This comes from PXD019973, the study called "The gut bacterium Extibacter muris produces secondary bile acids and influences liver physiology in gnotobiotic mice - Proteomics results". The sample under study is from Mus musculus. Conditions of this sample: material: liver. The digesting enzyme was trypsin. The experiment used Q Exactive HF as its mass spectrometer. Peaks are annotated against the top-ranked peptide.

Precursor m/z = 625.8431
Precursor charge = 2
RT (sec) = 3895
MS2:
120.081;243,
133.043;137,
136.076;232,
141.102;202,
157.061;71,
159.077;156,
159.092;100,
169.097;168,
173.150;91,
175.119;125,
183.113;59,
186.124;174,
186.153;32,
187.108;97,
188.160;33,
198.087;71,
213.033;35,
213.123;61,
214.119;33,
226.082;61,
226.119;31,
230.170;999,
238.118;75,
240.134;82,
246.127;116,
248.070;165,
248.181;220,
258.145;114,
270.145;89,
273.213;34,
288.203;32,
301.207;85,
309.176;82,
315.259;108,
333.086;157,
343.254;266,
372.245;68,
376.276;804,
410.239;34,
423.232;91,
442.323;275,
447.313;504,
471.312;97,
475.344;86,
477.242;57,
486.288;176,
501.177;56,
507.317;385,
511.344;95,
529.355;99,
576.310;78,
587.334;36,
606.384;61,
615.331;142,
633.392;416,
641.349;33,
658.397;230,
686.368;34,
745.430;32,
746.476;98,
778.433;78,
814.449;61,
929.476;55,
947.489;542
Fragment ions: 133.043 -> immonium C(cam); 159.077 -> b2; 159.092 -> immonium W; 230.170 -> whole tag; 240.134 -> b3-18; 258.145 -> b3; 376.276 -> y1; 447.313 -> y2; 633.392 -> y3; 746.476 -> y4
Ranked matches: {"SAVSC(+57.02)LWAK(+229.16)": 0.99}
Modifications: carbamidomethylation on C5 and a TMT 6/10/11-plex tag on K9 | Elemental formula: C53[13C]4H92N13[15N]O15S | Theoretical neutral mass: 1249.6692 Da | Precursor mass error: +2.0 ppm | Observed mass: 1249.672 Da | Stretches of unproven order: S1-A2, S4-C5